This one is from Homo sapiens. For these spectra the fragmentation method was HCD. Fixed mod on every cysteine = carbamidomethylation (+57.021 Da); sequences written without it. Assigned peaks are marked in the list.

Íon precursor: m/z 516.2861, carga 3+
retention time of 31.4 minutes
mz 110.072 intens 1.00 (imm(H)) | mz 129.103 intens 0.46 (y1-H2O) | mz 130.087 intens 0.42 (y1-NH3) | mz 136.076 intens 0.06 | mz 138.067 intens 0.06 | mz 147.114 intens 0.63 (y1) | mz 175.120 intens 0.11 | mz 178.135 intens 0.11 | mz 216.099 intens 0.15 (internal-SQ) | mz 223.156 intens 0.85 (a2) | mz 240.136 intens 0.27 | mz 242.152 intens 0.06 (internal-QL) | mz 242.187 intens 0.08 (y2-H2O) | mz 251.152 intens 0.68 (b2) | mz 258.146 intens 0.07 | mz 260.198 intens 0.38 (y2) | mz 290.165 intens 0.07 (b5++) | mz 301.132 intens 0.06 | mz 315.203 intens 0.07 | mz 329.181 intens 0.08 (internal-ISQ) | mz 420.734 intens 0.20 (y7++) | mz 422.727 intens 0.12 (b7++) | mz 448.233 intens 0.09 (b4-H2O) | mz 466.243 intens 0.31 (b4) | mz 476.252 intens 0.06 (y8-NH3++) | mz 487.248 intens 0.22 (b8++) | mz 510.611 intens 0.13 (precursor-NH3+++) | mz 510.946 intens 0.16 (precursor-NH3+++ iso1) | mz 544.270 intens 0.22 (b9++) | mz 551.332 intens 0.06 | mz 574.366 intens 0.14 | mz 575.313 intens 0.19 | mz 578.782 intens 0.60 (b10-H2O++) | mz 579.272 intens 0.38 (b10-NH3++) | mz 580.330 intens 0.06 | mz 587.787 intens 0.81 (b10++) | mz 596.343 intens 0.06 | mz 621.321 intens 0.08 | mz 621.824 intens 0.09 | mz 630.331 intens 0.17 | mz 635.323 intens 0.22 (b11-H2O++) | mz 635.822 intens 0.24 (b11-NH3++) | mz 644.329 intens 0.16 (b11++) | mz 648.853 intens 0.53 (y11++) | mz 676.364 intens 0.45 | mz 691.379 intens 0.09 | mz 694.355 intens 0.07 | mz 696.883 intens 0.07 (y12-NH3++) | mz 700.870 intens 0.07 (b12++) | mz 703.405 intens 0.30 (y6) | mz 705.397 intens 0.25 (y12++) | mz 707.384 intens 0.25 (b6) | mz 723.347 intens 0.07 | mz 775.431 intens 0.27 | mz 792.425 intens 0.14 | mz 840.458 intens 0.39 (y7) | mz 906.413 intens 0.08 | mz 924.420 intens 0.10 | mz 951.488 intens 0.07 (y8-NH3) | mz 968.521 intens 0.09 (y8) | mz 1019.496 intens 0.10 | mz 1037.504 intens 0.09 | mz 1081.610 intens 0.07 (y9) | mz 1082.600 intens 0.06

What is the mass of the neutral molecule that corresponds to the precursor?
1545.836 Da, from (m/z − 1.00728) × 3.

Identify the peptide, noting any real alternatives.
HISQLQHENSILK (0.99)

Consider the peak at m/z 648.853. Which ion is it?
The ion y11++ accounts for m/z 648.853: the last 11 residues (SQLQHENSILK), charge 2+.